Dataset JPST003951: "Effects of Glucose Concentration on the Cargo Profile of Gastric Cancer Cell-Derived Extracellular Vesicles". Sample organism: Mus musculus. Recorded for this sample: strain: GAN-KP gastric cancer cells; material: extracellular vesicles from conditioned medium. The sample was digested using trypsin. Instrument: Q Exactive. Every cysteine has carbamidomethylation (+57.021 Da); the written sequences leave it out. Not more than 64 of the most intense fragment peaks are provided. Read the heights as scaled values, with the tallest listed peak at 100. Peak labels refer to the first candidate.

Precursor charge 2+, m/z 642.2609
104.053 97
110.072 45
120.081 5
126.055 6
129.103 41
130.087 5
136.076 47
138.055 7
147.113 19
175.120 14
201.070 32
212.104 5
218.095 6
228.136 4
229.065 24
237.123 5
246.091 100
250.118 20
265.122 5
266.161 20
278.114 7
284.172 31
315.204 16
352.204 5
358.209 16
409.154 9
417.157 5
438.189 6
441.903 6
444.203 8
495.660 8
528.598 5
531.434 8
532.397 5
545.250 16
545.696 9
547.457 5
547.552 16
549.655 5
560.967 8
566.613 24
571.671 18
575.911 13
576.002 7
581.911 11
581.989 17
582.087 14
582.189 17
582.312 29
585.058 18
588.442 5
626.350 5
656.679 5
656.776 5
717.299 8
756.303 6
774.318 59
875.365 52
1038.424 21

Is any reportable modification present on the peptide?
No, nothing to report.

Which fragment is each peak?
mz,ion
147.113,y1 +K
284.172,y2 +H
444.203,y3 +C
545.250,y4 +T
717.299,y6 +GD
774.318,y7 +G
875.365,y8 +T
438.189,y8^2+
1038.424,y9 +Y
246.091,b2 +MN
409.154,b3 +Y
129.103,y1-H2O
130.087,y1-NH3
266.161,y2-H2O
756.303,y7-H2O
229.065,b2-NH3
218.095,a2
250.118,internal NY-CO
278.114,internal NY
104.053,Imm-M
110.072,Imm-H
136.076,Imm-Y

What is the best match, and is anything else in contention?
MNYTGGDTCHK (99%)

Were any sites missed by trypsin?
None were missed.

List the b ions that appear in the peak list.
b2 and b3.

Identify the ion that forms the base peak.
m/z 246.091 corresponds to b2, i.e. the first 2 residues (MN), charge 1+.

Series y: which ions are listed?
y1, y2, y3, y4, y6, y7, y8 and y9.